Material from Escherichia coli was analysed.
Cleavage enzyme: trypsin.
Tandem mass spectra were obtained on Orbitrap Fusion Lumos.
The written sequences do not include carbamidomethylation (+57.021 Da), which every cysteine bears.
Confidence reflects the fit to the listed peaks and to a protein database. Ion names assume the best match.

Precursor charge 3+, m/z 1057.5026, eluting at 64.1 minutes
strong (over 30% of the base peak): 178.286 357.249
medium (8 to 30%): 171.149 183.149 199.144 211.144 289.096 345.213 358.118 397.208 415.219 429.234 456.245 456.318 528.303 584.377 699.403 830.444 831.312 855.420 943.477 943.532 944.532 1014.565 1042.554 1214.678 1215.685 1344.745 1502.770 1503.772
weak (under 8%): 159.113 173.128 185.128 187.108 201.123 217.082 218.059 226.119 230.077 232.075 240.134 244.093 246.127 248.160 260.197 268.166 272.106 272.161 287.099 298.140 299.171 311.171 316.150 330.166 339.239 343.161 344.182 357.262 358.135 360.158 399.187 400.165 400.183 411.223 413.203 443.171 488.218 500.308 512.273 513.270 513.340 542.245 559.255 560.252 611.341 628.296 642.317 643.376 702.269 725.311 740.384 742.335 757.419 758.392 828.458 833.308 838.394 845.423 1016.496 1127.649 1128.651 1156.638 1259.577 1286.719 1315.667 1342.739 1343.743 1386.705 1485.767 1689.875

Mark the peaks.
248.160 -> y2 +TK, 345.213 -> y3 +P, 643.376 -> y6 +GIQ, 757.419 -> y7 +N, 828.458 -> y8 +A, 943.477 -> y9 +D, 1042.554 -> y10 +V, 1315.667 -> y12 +CL, 1386.705 -> y13 +A, 1485.767 -> y14 +V, 230.077 -> b2 +ND, 287.099 -> b3 +G, 400.183 -> b4 +L, 513.270 -> b5 +I, 628.296 -> b6 +D, 742.335 -> b7 +N, 855.420 -> b8 +L, 456.245 -> y4-NH3, 725.311 -> b7-NH3, 838.394 -> b8-NH3

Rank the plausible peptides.
NDGLIDNLPQGCCVEVACLVDANGIQPTK, 99%

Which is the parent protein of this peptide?
Alpha-galactosidase (melA, P06720), residues 349 to 377.

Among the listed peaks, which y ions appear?
y2, y3, y6, y7, y8, y9, y10, y12, y13 and y14.